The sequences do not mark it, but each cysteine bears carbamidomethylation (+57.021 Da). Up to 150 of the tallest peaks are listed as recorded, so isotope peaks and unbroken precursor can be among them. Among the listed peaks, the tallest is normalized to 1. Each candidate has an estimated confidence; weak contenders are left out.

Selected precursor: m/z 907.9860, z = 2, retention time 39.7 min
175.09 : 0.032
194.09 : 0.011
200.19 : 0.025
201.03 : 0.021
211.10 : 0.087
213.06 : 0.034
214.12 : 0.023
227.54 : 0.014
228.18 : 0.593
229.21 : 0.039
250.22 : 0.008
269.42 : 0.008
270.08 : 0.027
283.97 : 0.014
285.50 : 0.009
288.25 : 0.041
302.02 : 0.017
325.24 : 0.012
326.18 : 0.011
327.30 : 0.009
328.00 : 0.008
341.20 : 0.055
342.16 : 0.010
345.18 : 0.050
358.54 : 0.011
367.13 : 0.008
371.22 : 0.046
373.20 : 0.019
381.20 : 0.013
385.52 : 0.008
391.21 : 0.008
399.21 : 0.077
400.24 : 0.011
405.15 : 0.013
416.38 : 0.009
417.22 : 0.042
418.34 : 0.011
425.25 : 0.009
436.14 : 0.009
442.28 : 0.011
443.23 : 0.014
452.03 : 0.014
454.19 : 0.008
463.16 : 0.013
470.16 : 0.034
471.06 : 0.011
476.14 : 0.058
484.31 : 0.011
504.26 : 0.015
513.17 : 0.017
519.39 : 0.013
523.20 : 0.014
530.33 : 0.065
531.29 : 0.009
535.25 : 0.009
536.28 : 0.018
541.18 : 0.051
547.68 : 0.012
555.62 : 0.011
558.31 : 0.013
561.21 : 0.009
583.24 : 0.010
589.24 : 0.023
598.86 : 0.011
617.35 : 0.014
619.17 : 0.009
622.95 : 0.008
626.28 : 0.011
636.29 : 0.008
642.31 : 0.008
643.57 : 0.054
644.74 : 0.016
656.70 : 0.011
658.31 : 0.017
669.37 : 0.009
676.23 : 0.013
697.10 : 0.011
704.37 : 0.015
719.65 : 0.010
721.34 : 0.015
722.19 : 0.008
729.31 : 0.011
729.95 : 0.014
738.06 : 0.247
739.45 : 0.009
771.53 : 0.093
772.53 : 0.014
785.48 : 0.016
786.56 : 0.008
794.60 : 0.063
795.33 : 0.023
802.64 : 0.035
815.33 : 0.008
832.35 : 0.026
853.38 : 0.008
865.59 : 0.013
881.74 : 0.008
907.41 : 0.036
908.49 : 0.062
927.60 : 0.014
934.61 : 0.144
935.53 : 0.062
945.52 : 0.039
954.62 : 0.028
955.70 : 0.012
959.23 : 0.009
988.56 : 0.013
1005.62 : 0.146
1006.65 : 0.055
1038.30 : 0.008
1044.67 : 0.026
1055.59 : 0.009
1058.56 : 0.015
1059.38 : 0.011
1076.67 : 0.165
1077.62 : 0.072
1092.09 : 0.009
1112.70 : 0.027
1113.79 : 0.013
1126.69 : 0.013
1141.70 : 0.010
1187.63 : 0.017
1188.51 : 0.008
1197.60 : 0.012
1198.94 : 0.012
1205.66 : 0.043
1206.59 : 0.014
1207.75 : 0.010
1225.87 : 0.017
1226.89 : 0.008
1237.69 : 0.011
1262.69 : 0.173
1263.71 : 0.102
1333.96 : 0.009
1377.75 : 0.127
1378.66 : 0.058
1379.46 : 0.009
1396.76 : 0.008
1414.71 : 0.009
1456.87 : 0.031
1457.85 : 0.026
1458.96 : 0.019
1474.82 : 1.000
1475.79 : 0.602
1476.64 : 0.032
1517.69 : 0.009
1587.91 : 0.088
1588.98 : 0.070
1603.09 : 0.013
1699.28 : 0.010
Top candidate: VQIPDGEAAYQILEIR
Assignment confidence: 99%
Other contenders: none close
Mass error: +0.0 ppm
Share of listed intensity explained: 71%
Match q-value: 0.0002
Precursor neutral mass: 1813.957 Da
Fragment annotation:
m/z 175.09: y1+
m/z 288.25: y2+
m/z 417.22: y3+
m/z 530.33: y4+
m/z 643.57: y5+
m/z 771.53: y6+
m/z 934.61: y7+
m/z 1005.62: y8+
m/z 1076.67: y9+
m/z 1205.66: y10+
m/z 1262.69: y11+
m/z 1377.75: y12+
m/z 1474.82: y13+
m/z 738.06: y13++
m/z 1587.91: y14+
m/z 794.60: y14++
m/z 228.18: b2+
m/z 341.20: b3+
m/z 1044.67: b10+
m/z 399.21: y3-H2O+
m/z 1456.87: y13-H2O+
m/z 211.10: b2-NH3+
m/z 200.19: a2+
m/z 418.34: y3+ M+1
m/z 531.29: y4+ M+1
m/z 644.74: y5+ M+1
m/z 772.53: y6+ M+1
m/z 935.53: y7+ M+1
m/z 1006.65: y8+ M+1
m/z 1077.62: y9+ M+1
m/z 1206.59: y10+ M+1
m/z 1263.71: y11+ M+1
m/z 1378.66: y12+ M+1
m/z 1475.79: y13+ M+1
m/z 1588.98: y14+ M+1

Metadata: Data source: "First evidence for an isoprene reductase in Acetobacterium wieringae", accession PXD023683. Pooled cell aggregates bead-beaten, 30 kDa filter washed, FASP with DTT/iodoacetamide and trypsin; nanoLC C18 30 min gradient, Orbitrap Fusion Lumos positive ESI data-dependent acquisition, label-free. Sample details: organism: enrichment culture (Acetobacterium wieringae and Comamonas sp.); material: cells; medium: H2/bicarbonate minimal medium; treatment: isoprene; time: 10 days. Peptides were produced with trypsin as the protease. Fragment spectra were generated by HCD and measured on Orbitrap Fusion Lumos. The fragment scans are low resolution (about ±0.5 m/z).